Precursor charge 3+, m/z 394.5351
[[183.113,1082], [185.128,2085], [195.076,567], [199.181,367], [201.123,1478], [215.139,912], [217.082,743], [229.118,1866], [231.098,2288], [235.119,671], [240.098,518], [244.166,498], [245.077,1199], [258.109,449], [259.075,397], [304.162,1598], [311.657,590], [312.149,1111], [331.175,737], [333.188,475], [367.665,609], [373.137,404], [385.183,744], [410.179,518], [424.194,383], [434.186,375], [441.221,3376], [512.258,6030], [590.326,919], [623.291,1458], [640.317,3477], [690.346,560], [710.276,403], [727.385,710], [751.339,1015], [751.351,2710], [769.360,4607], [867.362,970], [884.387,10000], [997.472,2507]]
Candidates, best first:
  AILDEQAHER | secure
Modified residues: none; Chemical formula: C49H80N16O18; Monoisotopic mass: 1180.5836 Da; Error: -0.2 ppm; Matched intensity: 79%; Bonds covered: 7 of 9; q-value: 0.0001; Source protein: Uncharacterized protein YPR084W (YPR084W, Q06821); Location: 61-70; Species: Saccharomyces cerevisiae; Stretches of unproven order: A1-I2, E9-R10
Peak assignments:
mz,ion
185.128,b2+
201.123,int. LD-CO
217.082,int. DE-CO
229.118,int. LD
240.098,int. EQ-H2O
245.077,int. DE
258.109,int. EQ
304.162,y2+
311.657,y5-H2O++
312.149,y5-NH3++
373.137,int. DEQ
385.183,y6++
424.194,y3-NH3+
434.186,y7-NH3++
441.221,y3+
512.258,y4+
623.291,y5-NH3+
640.317,y5+
751.351,y6-H2O+
769.360,y6+
867.362,y7-NH3+
884.387,y7+
997.472,y8+

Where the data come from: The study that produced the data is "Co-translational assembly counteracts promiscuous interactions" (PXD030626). Source species: Saccharomyces cerevisiae. Sample conditions: material: affinity pull-down eluate. The digest was prepared with trypsin. Measured on Orbitrap Fusion Lumos. Fragments with a clear isotope pattern were recalculated as singly charged ions.